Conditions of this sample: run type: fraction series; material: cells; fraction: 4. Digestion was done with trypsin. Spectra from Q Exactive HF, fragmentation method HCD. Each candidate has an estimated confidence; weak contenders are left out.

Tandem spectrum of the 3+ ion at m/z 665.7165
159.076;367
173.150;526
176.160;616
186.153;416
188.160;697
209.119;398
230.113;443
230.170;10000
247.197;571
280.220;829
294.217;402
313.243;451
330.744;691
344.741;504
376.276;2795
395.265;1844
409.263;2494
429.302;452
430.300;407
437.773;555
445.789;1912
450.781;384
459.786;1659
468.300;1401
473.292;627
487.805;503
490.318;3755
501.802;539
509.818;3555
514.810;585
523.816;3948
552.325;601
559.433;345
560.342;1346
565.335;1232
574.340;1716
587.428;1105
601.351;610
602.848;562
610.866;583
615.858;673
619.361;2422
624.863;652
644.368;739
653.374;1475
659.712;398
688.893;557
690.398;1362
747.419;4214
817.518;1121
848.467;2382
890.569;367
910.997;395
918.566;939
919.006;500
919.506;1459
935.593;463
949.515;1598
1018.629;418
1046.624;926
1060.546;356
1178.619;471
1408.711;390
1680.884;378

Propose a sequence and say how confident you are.
1. [TMT6plex]-K[TMT6plex]TETQTTGAENK[TMT6plex] (secure)

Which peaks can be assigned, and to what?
{"whole tag": 230.170, "y5": 747.419, "b5^2+": 523.816, "y2": 490.318, "y1": 376.276, "b3^2+": 409.263, "y3": 619.361, "y6": 848.467, "b6^2+": 574.340, "b4^2+": 459.786, "y7": 949.515, "b8^2+": 653.374, "y4": 690.398, "b6-H2O^2+": 565.335, "b3": 817.518, "b1": 587.428, "b4": 918.566, "b5": 1046.624, "b8-H2O^2+": 644.368, "b7-H2O^2+": 615.858, "b7^2+": 624.863, "y2-NH3": 473.292, "y3-H2O": 601.351, "b5-H2O^2+": 514.810, "b9^2+": 688.893, "b2^2+": 344.741, "y9": 1178.619, "internal TQ": 230.113, "a5": 1018.629, "b1^2+": 294.217, "p-H2O^3+": 659.712, "y11": 1408.711, "b4-H2O^2+": 450.781, "internal TG": 159.076, "a4": 890.569, "y8-NH3": 1060.546, "a1": 559.433}

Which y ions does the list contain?
y1, y2, y3, y4, y5, y6, y7, y9 and y11.

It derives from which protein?
Kanadaptin (SLC4A1AP, Q9BWU0), residues 534 to 545.

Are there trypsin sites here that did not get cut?
The count is 1, after K1.